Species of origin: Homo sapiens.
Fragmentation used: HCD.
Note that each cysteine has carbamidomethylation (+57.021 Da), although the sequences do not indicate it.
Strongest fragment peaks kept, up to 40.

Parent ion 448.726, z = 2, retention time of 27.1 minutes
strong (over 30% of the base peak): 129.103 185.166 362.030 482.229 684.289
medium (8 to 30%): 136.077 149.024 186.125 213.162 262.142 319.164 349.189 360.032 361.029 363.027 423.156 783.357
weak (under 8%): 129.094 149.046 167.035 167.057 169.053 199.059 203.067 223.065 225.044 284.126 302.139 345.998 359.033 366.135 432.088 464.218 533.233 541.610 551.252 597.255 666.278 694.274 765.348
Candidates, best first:
* IVSDYGKD, 99%
Modified residues: none
Molecular formula: C39H61N9O15
Calculated mass: 895.4287 Da
Explained intensity: 69%
Backbone bonds with an ion: 6 of 7
Neutral mass: 895.437 Da
Order not fixed by the main ion series: K7-D8
Peak labels:
- 136.077: Y immonium
- 185.166: a(2)
- 186.125: int. GK
- 203.067: int. SD
- 213.162: b(2)
- 262.142: y(2)
- 302.139: y(3)-NH3
- 319.164: y(3)
- 349.189: int. YGK
- 366.135: int. SDY
- 423.156: int. SDYG
- 464.218: y(4)-H2O
- 482.229: y(4)
- 597.255: y(5)
- 666.278: y(6)-H2O
- 684.289: y(6)
- 765.348: y(7)-H2O
- 783.357: y(7)